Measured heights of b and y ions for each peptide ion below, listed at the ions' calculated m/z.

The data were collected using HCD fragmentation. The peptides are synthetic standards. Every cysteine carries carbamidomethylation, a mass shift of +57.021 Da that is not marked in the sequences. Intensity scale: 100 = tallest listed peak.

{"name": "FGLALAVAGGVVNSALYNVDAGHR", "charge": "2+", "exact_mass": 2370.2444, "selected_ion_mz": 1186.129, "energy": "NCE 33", "peak_mz": [440.236, 1699.851, 1628.814, 1415.703, 1316.634, 389.218, 175.119, 573.340, 318.181, 931.438, 555.263, 1202.591, 768.375, 672.408, 502.302, 1115.559, 1798.919, 1571.792, 1044.522, 369.199, 1869.957, 1514.771, 654.332, 205.097, 857.488, 743.445, 312.178], "intensity": [100, 52, 51, 44, 44, 41, 33, 32, 29, 22, 20, 17, 17, 17, 16, 15, 14, 14, 14, 13, 9, 9, 7, 6, 6, 5, 5], "assignment": ["y(4)", "y(17)", "y(16)", "y(13)", "y(12)", "b(4)", "y(1)", "b(6)", "b(3)", "y(8)", "y(5)", "y(11)", "y(7)", "b(7)", "b(5)", "y(10)", "y(18)", "y(15)", "y(9)", "y(3)", "y(19)", "y(14)", "y(6)", "b(2)", "b(10)", "b(8)", "y(2)"]}

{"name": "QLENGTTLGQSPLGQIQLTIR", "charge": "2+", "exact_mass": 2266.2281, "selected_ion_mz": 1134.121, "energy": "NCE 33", "peak_mz": [1410.806, 1138.694, 1225.726, 175.119, 928.557, 1523.890, 630.393, 288.203, 743.477, 1353.785, 1624.938, 389.251, 242.150, 1041.641, 371.193, 502.335], "intensity": [100, 83, 68, 42, 30, 22, 22, 21, 21, 21, 18, 17, 14, 9, 9, 8], "assignment": ["y(13)", "y(10)", "y(11)", "y(1)", "y(8)", "y(14)", "y(5)", "y(2)", "y(6)", "y(12)", "y(15)", "y(3)", "b(2)", "y(9)", "b(3)", "y(4)"]}

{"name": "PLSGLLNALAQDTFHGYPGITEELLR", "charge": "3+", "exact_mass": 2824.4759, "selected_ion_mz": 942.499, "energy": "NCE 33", "peak_mz": [1027.578, 1247.663, 1384.722, 211.144, 355.198, 468.282, 1190.642, 298.176, 1179.608, 175.119, 1123.066, 973.984, 1030.526, 1308.177, 760.420, 692.865, 1066.045, 1531.790, 1632.838, 581.366, 530.330, 401.287, 1946.961, 1747.865, 930.525, 938.465, 766.446, 1875.924, 816.923, 1264.661, 818.428, 695.409, 659.372, 1236.150, 288.203, 899.960, 1193.652, 1364.719, 789.917], "intensity": [100, 65, 30, 27, 22, 19, 17, 17, 16, 16, 14, 13, 13, 12, 12, 11, 10, 9, 7, 7, 7, 6, 6, 6, 5, 5, 4, 4, 4, 4, 3, 3, 3, 2, 2, 2, 2, 1, 1], "assignment": ["y(9)", "y(11)", "y(12)", "b(2)", "b(4)", "b(5)", "y(10)", "b(3)", "y(21)^2+", "y(1)", "y(20)^2+", "y(17)^2+", "y(18)^2+", "y(24)^2+", "y(6)", "y(12)^2+", "y(19)^2+", "y(13)", "y(14)", "b(6)", "y(4)", "y(3)", "y(17)", "y(15)", "y(8)", "y(16)^2+", "b(8)", "y(16)", "y(14)^2+", "y(23)^2+", "b(16)^2+", "b(7)", "y(5)", "y(22)^2+", "y(2)", "b(17)^2+", "b(12)", "y(25)^2+", "b(15)^2+"]}

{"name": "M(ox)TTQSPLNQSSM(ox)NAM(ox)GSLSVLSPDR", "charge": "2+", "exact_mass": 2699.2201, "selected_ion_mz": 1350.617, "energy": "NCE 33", "peak_mz": [387.199, 474.231, 175.119, 587.315, 1030.553, 773.415, 249.090, 886.499, 1177.588, 973.531, 565.229, 1362.668, 478.197, 350.138, 686.383], "intensity": [100, 98, 57, 56, 44, 44, 22, 20, 17, 16, 15, 12, 11, 11, 9], "assignment": ["y(3)", "y(4)", "y(1)", "y(5)", "y(10)", "y(7)", "b(2)", "y(8)", "y(11)", "y(9)", "b(5)", "y(13)", "b(4)", "b(3)", "y(6)"]}

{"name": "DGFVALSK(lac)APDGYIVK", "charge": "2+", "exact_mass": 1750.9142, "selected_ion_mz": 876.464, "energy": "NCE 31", "peak_mz": [320.124, 791.430, 1149.615, 862.467, 490.230, 579.350, 419.193, 1062.583, 1333.736, 1262.699, 147.113, 603.314, 359.265, 246.181, 690.346, 575.311, 890.462, 697.335, 587.293, 1432.805, 803.412, 522.329, 1506.747, 961.499, 694.377, 173.056, 431.737, 631.853, 615.804, 753.877, 1173.579, 1393.663], "intensity": [100, 76, 48, 45, 34, 34, 30, 25, 24, 16, 16, 12, 12, 10, 9, 7, 6, 5, 5, 5, 3, 2, 2, 2, 2, 2, 2, 1, 1, 1, 1, 1], "assignment": ["b(3)", "y(7)", "y(10)", "y(8)", "b(5)", "y(5)", "b(4)", "y(9)", "y(12)", "y(11)", "y(1)", "b(6)", "y(3)", "y(2)", "b(7)", "y(10)^2+", "b(8)", "b(13)^2+", "b(11)^2+", "y(13)", "b(15)^2+", "y(4)", "b(14)", "b(9)", "y(6)", "b(2)", "y(8)^2+", "y(11)^2+", "b(12)^2+", "b(14)^2+", "b(11)", "b(13)"]}

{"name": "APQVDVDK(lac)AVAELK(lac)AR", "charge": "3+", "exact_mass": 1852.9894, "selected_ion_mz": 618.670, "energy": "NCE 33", "peak_mz": [759.436, 688.399, 559.356, 858.504, 175.119, 446.272, 996.500, 925.463, 463.235, 246.156, 929.541, 725.346, 610.320, 511.251, 396.224, 297.156, 498.753, 169.097], "intensity": [100, 48, 40, 31, 28, 24, 20, 19, 19, 10, 10, 8, 8, 7, 7, 5, 5, 4], "assignment": ["y(6)", "y(5)", "y(4)", "y(7)", "y(1)", "y(3)", "b(9)", "b(8)", "b(8)^2+", "y(2)", "y(8)", "b(7)", "b(6)", "b(5)", "b(4)", "b(3)", "b(9)^2+", "b(2)"]}

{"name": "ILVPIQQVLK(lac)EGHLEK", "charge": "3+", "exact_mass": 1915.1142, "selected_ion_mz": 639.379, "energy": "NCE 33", "peak_mz": [227.175, 1025.563, 795.946, 912.479, 712.362, 1124.631, 583.320, 845.480, 1252.690, 1380.748, 690.878, 389.239, 147.113, 276.155, 526.298, 326.244, 747.420, 1493.832, 456.743], "intensity": [100, 38, 34, 26, 21, 19, 18, 15, 15, 9, 9, 7, 7, 6, 5, 5, 4, 4, 2], "assignment": ["b(2)", "y(8)", "y(13)^2+", "y(7)", "y(6)", "y(9)", "y(5)", "y(14)^2+", "y(10)", "y(11)", "y(11)^2+", "y(3)", "y(1)", "y(2)", "y(4)", "b(3)", "y(12)^2+", "y(12)", "y(7)^2+"]}

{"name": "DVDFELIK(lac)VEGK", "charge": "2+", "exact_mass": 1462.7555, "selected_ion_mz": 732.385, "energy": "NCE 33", "peak_mz": [330.130, 632.361, 215.103, 858.529, 745.445, 987.572, 432.245, 1249.667, 333.177, 204.134, 1134.641, 606.241, 719.325, 147.113, 477.198, 832.409, 429.768], "intensity": [100, 99, 79, 79, 76, 62, 62, 50, 47, 44, 35, 17, 14, 14, 12, 4, 2], "assignment": ["b(3)", "y(5)", "b(2)", "y(7)", "y(6)", "y(8)", "y(4)", "y(10)", "y(3)", "y(2)", "y(9)", "b(5)", "b(6)", "y(1)", "b(4)", "b(7)", "y(7)^2+"]}

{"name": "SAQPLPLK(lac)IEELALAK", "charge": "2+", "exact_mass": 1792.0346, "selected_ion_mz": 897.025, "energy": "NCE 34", "peak_mz": [1296.777, 648.892, 159.076, 1506.914, 287.135, 886.524, 1086.641, 384.188, 773.440, 218.150, 402.271, 147.113, 497.272, 644.398, 1199.725, 515.355, 331.234, 1409.861, 705.434, 753.961, 543.824, 600.366, 907.525, 594.325, 707.409], "intensity": [100, 62, 41, 39, 35, 34, 30, 26, 25, 18, 15, 14, 11, 11, 11, 11, 10, 7, 5, 5, 3, 2, 1, 1, 1], "assignment": ["y(11)", "y(11)^2+", "b(2)", "y(13)", "b(3)", "y(8)", "y(9)", "b(4)", "y(7)", "y(2)", "y(4)", "y(1)", "b(5)", "y(6)", "y(10)", "y(5)", "y(3)", "y(12)", "y(12)^2+", "y(13)^2+", "y(9)^2+", "y(10)^2+", "b(8)", "b(6)", "b(7)"]}

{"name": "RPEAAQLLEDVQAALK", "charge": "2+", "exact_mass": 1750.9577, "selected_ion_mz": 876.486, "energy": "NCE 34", "peak_mz": [1123.574, 147.113, 562.291, 766.421, 1222.643, 260.197, 879.505, 653.337, 1492.775, 402.271, 331.234, 1008.547, 440.256, 711.373, 1421.738, 1350.701, 504.777, 629.398, 611.825, 254.161, 383.204, 530.330, 1605.859, 675.854, 744.425, 525.278, 454.241, 746.891], "intensity": [100, 35, 34, 33, 29, 25, 23, 21, 18, 18, 18, 18, 14, 12, 11, 11, 11, 10, 8, 6, 6, 5, 4, 4, 4, 4, 3, 3], "assignment": ["b(10)", "y(1)", "b(10)^2+", "b(7)", "b(11)", "y(2)", "b(8)", "b(6)", "b(14)", "y(4)", "y(3)", "b(9)", "b(8)^2+", "b(13)^2+", "b(13)", "b(12)", "b(9)^2+", "y(6)", "b(11)^2+", "b(2)", "b(3)", "y(5)", "b(15)", "b(12)^2+", "y(7)", "b(5)", "b(4)", "b(14)^2+"]}

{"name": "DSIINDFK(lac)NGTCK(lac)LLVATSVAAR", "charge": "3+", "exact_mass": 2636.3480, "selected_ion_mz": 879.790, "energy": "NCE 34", "peak_mz": [774.447, 675.378, 887.531, 175.119, 604.341, 316.150, 1000.615, 503.294, 1005.489, 317.193, 246.156, 1200.731, 429.234, 416.262], "intensity": [100, 91, 67, 50, 49, 39, 29, 18, 14, 12, 12, 12, 10, 8], "assignment": ["y(8)", "y(7)", "y(9)", "y(1)", "y(6)", "b(3)", "y(10)", "y(5)", "b(8)", "y(3)", "y(2)", "y(11)", "b(4)", "y(4)"]}

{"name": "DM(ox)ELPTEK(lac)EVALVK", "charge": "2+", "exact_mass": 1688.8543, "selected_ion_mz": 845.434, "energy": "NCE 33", "peak_mz": [392.112, 1185.672, 263.070, 147.113, 430.302, 505.196, 593.340, 246.181, 1088.620, 529.371, 1298.757, 858.529, 987.572, 359.265], "intensity": [100, 71, 71, 12, 8, 8, 7, 6, 6, 6, 5, 5, 5, 5], "assignment": ["b(3)", "y(10)", "b(2)", "y(1)", "y(4)", "b(4)", "y(10)^2+", "y(2)", "y(9)", "y(5)", "y(11)", "y(7)", "y(8)", "y(3)"]}

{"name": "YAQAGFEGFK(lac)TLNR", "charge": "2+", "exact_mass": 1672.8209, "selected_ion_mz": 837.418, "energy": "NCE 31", "peak_mz": [907.500, 1240.632, 1311.669, 363.166, 1036.542, 235.108, 1183.611, 175.119, 503.294, 703.410, 289.162, 434.203, 402.246, 850.478, 491.225, 1439.728, 638.293, 1499.717, 767.336, 656.338, 592.309, 518.775, 1510.765, 824.357, 620.820, 971.426, 1171.542], "intensity": [100, 97, 75, 69, 62, 43, 38, 38, 30, 28, 20, 18, 13, 10, 6, 6, 3, 2, 2, 2, 2, 2, 1, 1, 1, 1, 1], "assignment": ["y(7)", "y(10)", "y(11)", "b(3)", "y(8)", "b(2)", "y(9)", "y(1)", "y(4)", "y(5)", "y(2)", "b(4)", "y(3)", "y(6)", "b(5)", "y(12)", "b(6)", "b(13)", "b(7)", "y(11)^2+", "y(9)^2+", "y(8)^2+", "y(13)", "b(8)", "y(10)^2+", "b(9)", "b(10)"]}

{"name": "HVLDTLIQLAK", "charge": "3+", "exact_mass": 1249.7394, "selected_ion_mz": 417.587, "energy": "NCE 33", "peak_mz": [237.135, 572.377, 218.150, 465.246, 566.293, 147.113, 331.234, 459.293, 350.219, 679.377, 685.461], "intensity": [100, 74, 54, 53, 53, 52, 49, 37, 26, 24, 8], "assignment": ["b(2)", "y(5)", "y(2)", "b(4)", "b(5)", "y(1)", "y(3)", "y(4)", "b(3)", "b(6)", "y(6)"]}